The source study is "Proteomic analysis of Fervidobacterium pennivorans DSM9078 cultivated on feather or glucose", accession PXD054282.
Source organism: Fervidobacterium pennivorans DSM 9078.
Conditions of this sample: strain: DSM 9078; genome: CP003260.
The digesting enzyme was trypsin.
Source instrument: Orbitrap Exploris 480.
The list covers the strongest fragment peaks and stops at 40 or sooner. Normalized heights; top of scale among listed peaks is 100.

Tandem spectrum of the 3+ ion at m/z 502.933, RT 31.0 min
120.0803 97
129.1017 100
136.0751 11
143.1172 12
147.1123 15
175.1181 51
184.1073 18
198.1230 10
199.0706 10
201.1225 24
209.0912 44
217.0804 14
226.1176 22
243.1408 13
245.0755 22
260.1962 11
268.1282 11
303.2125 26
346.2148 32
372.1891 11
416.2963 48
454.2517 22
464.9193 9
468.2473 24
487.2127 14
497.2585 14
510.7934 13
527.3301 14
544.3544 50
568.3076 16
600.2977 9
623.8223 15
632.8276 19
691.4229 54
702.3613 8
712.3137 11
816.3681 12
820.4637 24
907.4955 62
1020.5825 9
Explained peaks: 120.0803 is immonium F; 175.1181 is y1; 199.0706 is int(SE-H2O); 201.1225 is int(IS); 217.0804 is int(SE); 226.1176 is b2-NH3; 243.1408 is b2; 245.0755 is int(ED); 303.2125 is y2; 346.2148 is y5(2+); 372.1891 is b3; 416.2963 is y3; 454.2517 is y7(2+); 464.9193 is y11(3+); 487.2127 is b4; 497.2585 is parent-NH3(3+); 510.7934 is y8(2+); 527.3301 is y4-NH3; 544.3544 is y4; 568.3076 is y9(2+); 600.2977 is b5; 623.8223 is y10-H2O(2+); 632.8276 is y10(2+); 691.4229 is y5; 816.3681 is b7; 820.4637 is y6; 907.4955 is y7; 1020.5825 is y8
Best match: NKEDISEFQIKR
ID confidence: near certain
Alternative assignments: none in contention
Molecular formula: C65H107N19O22
Matched intensity: 73%
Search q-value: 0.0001
Protein match: Aspartate carbamoyltransferase (Ferpe_0278, H9UA76)
Protein positions: 36-47
Taxon: Fervidobacterium pennivorans
Precursor neutral mass: 1505.777 Da
Residues the ladder does not order: none